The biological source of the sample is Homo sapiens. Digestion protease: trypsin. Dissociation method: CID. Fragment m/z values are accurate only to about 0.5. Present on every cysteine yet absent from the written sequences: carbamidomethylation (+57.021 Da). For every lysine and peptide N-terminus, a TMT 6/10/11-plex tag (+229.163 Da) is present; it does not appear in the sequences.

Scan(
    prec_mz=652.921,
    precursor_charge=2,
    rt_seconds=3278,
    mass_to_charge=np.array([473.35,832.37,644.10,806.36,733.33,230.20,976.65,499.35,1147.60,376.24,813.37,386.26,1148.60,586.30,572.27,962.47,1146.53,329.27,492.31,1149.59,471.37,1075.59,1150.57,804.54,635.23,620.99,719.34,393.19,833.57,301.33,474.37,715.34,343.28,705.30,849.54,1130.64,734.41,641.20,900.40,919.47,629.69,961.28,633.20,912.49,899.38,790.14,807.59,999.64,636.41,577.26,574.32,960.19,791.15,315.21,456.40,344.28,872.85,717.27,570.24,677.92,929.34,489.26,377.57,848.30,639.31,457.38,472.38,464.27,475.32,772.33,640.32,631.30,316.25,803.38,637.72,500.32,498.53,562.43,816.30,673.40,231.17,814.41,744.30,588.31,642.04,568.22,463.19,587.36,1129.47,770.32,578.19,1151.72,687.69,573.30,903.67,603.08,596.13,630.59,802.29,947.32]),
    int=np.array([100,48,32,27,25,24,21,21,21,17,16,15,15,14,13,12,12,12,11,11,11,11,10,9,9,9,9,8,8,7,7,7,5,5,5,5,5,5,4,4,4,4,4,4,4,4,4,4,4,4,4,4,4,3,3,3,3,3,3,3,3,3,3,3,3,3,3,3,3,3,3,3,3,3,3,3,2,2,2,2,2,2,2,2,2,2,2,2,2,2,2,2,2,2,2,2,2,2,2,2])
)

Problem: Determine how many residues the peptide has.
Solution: The peptide has 8 residues.

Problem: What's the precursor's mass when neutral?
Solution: 1303.827 Da, where the mass equals 2 times (m/z − 1.00728).

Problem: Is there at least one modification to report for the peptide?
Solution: No, nothing to report.

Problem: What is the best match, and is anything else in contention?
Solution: VGISFVPK
ID confidence: 99%
Alternatives: none

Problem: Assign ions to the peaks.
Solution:
- y2, 473.35
- b6, 832.37
- precursor-H2O++, 644.10
- y5, 806.36
- b5, 733.33
- y7, 976.65
- b3, 499.35
- y1, 376.24
- b2, 386.26
- b4, 586.30
- y3, 572.27
- b1, 329.27
- a3, 471.37
- a6, 804.54
- y4, 719.34
- a1, 301.33
- y2 isotope, 474.37
- b5-H2O, 715.34
- b5 isotope, 734.41
- y6, 919.47
- b3 isotope, 500.32
- b4 isotope, 587.36
- y3 isotope, 573.30